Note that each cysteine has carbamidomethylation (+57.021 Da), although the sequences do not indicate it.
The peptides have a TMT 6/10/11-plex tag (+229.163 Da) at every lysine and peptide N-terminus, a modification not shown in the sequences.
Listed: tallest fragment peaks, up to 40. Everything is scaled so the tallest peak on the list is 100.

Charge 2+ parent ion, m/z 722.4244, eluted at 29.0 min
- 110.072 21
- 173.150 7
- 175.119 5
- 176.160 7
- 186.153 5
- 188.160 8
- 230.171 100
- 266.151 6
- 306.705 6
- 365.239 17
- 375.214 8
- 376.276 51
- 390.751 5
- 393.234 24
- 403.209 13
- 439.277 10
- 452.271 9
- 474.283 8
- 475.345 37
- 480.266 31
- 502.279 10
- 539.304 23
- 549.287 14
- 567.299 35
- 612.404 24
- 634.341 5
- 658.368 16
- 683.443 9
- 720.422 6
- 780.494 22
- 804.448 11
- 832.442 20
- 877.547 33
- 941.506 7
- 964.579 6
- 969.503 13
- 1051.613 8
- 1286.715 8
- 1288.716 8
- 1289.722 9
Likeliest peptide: YSSPPAHVK
ID confidence: 99%
Error: +3.8 ppm | Source protein: Titin (Ttn, A2ASS6) | Organism: Mus musculus | Measured neutral mass: 1442.834 Da | Order taken from the database: none
Peak assignments: imm(H) at 110.072; cleaved tag at 230.171; int. PPA at 266.151; a1 at 365.239; y1 at 376.276; y5(2+) at 390.751; b1 at 393.234; int. PPAH at 403.209; y6(2+) at 439.277; a2 at 452.271; y7-NH3(2+) at 474.283; y2 at 475.345; b2 at 480.266; int. PPAHV at 502.279; a3 at 539.304; b3-H2O at 549.287; b3 at 567.299; y3 at 612.404; y4 at 683.443; y5 at 780.494; a6 at 804.448; b6 at 832.442; y6 at 877.547; a7 at 941.506; y7 at 964.579; b7 at 969.503; y8 at 1051.613

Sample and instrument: Organism: Mus musculus. The sample: material: skeletal muscle. Cleavage enzyme: trypsin. Source instrument: Q Exactive HF.